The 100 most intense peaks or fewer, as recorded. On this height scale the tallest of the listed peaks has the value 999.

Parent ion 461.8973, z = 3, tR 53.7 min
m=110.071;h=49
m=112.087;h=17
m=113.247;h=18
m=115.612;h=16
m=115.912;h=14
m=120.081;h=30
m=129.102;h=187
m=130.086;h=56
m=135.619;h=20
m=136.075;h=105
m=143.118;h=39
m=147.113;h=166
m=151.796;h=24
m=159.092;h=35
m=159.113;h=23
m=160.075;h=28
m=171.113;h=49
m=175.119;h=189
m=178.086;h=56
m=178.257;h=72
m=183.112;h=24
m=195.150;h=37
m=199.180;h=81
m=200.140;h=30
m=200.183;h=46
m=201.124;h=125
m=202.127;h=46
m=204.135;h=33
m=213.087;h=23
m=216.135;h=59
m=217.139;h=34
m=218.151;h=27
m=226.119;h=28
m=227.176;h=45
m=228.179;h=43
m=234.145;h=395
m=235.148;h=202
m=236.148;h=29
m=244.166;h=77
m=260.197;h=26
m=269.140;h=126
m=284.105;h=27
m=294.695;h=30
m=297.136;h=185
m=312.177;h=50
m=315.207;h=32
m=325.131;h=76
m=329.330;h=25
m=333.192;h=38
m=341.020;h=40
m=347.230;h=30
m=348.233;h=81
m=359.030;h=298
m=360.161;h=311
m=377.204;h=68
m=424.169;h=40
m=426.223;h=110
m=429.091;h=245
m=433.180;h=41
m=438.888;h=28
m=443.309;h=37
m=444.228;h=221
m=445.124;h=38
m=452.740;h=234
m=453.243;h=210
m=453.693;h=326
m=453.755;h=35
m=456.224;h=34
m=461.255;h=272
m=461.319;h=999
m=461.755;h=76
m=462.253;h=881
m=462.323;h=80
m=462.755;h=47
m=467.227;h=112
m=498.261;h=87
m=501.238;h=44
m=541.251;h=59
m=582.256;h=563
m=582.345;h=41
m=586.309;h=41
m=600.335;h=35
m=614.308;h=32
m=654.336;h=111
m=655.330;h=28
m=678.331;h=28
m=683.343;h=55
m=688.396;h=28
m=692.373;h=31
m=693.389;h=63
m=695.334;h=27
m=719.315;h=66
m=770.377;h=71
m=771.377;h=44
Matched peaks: y1 175.12; y2 312.18; y3 498.26; y5 683.34; y6 770.38; b4 501.24; b5 614.31; b3-NH3^2 178.09; precursor-NH3^3 456.22; imm. H 110.07; imm. R-NH3 112.09; imm. W 159.09; y6+i 771.38
Peptide matches:
- KENELSGQWHR [90%]
Formula: C59H90N20O19 | Theoretical neutral mass: 1382.6691 Da | Error: +0.7 ppm | Cleavages seen: 6 of 10 | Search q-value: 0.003 | Order not fixed by the main ion series: K1-E4, G7-Q8
Looks chimeric with: GLVLDHGGR/2 at m/z 462.26, with b2 171.11; y4 426.22; y5 541.25; y6 654.34; b7 692.37

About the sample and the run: Sample details: organism: Saccharomyces cerevisiae. Proteolytic enzyme: trypsin. The fragments were produced by HCD.